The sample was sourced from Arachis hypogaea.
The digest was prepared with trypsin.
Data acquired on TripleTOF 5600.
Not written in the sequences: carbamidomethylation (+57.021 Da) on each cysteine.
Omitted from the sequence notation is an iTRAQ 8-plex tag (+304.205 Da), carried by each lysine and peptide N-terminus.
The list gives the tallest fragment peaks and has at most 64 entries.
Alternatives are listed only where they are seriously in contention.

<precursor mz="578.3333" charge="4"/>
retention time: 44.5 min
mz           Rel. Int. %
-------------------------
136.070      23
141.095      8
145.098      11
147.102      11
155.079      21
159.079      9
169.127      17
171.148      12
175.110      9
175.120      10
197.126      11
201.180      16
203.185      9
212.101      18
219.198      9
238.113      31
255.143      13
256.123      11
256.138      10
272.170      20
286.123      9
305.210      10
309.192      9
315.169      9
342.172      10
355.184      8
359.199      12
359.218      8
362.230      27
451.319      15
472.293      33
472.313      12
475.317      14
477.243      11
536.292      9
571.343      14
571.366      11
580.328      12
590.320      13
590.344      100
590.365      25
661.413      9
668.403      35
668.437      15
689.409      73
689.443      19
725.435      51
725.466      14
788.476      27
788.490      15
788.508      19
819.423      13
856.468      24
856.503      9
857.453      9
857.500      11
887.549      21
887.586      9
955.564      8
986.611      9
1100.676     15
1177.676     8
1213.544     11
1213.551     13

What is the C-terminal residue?
Arginine, i.e. R.

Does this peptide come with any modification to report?
No, none to report.

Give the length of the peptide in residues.
20 residues long.

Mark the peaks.
590.344,b3
689.409,b4
725.435,y7
668.403,y6
472.293,y4
362.230,b1
788.476,b5
856.468,y8
887.549,b6
272.170,y2
212.101,internal NP
1100.676,b8
475.317,b2
255.143,y2-NH3
359.199,y3
571.366,y5
342.172,y3-NH3
175.120,y1
305.210,intact tag
661.413,a4
286.123,internal MGP
986.611,b7

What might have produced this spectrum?
GLDVVVVNPGTVMGPVISPR (0.99)

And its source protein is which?
NAD-dependent epimerase/dehydratase domain-containing protein (Ahy_B07g087064, A0A444YB57), residues 180 to 199.